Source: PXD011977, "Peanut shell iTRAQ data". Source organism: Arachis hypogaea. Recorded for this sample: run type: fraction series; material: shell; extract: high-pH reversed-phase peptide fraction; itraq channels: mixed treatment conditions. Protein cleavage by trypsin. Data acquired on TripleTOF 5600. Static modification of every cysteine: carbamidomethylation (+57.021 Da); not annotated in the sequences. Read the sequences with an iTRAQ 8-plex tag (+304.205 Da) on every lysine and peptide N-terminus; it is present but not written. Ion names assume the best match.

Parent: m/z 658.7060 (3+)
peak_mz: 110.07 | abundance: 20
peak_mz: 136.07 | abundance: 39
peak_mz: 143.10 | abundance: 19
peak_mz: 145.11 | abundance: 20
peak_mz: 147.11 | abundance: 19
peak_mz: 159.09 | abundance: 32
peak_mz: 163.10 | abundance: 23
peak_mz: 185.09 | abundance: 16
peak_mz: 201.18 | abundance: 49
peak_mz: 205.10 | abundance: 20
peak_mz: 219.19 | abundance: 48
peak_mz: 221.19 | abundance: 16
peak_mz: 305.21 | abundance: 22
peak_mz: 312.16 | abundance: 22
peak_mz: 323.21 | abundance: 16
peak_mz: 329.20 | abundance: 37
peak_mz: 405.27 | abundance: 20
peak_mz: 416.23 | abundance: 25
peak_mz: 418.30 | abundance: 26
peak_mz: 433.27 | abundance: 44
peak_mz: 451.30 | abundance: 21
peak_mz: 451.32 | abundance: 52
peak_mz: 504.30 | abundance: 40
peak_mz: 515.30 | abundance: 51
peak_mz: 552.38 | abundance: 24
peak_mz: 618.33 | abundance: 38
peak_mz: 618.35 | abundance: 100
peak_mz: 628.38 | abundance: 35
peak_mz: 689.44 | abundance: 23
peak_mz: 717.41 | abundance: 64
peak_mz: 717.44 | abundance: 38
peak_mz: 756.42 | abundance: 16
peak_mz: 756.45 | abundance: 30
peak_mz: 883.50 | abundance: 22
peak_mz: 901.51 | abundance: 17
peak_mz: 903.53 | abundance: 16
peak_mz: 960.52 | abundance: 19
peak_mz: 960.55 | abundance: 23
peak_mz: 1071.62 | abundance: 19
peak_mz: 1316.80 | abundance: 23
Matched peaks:
- y3 +PGR, 329.20
- y4 +S, 416.23
- y5 +V, 515.30
- y6 +L, 628.38
- y8 +GA, 756.45
- y10 +GF, 960.52
- b1 +Q, 433.27
- b2 +A, 504.30
- b3 +N, 618.35
- b4 +V, 717.41
- b6 +PS, 901.51
- b8 +LG, 1071.62
- y3-17, 312.16
- b6-18, 883.50
- a1, 405.27
- int. PS, 185.09
- whole tag, 305.21
Peptide matches:
1) QANVPSLGFGALVSPGR (confidence 99%)
Modified residues: only the fixed ones
Formula: C81[13C]7H144N25[15N]O25
Precursor mass error: -2.0 ppm
Matched intensity: 48%
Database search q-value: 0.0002
Order not fixed by the main ion series: P5-S6, G10-A11, P15-R17